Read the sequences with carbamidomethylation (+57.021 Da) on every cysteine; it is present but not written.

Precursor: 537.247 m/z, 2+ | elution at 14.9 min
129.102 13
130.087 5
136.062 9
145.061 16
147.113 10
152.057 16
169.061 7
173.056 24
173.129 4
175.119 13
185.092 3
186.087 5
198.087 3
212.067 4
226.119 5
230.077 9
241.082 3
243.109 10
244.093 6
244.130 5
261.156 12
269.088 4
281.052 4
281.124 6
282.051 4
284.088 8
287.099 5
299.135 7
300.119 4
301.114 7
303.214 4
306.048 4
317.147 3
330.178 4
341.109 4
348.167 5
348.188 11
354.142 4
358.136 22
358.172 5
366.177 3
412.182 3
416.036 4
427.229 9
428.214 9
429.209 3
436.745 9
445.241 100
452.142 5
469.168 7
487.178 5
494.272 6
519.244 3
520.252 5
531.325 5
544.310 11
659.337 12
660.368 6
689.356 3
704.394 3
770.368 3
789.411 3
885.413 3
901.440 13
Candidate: (+43.01)-EGGQDVPSNK 99%
PTMs: carbamylation on the N-terminus; Calculated mass: 1072.4785 Da; Matched intensity: 65%; From protein: F-box-like/WD repeat-containing protein TBL1XR1 (TBL1XR1, Q9BZK7); Residues: 217-226; Taxon: Homo sapiens; Measured neutral mass: 1072.479 Da; Residues whose order the peaks leave open: none
Fragment assignments: 147.113 (y1), 261.156 (y2), 348.188 (y3), 445.241 (y4), 544.310 (y5), 659.337 (y6), 901.440 (y9), 173.056 (b1), 230.077 (b2), 287.099 (b3), 129.102 (y1-H2O), 130.087 (y1-NH3), 244.130 (y2-NH3), 330.178 (y3-H2O), 427.229 (y4-H2O), 428.214 (y4-NH3), 770.368 (y7-NH3), 212.067 (b2-H2O), 269.088 (b3-H2O), 145.061 (a1), 185.092 (int PS), 186.087 (int GQ), 243.109 (int GGQ), 244.093 (int QD), 281.124 (int PSN-H2O), 299.135 (int PSN), 301.114 (int GQD), 358.136 (int GGQD)

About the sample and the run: The sample is from Homo sapiens. Recorded for this sample: clinical group: histologically normal; time: adult; material: CD4+ T cells; extract: basic reversed-phase peptide fractionation; method: basic reversed-phase fractionation, LTQ Orbitrap Elite; fraction: 14. Proteolysis was carried out with trypsin. Fragmentation method: HCD.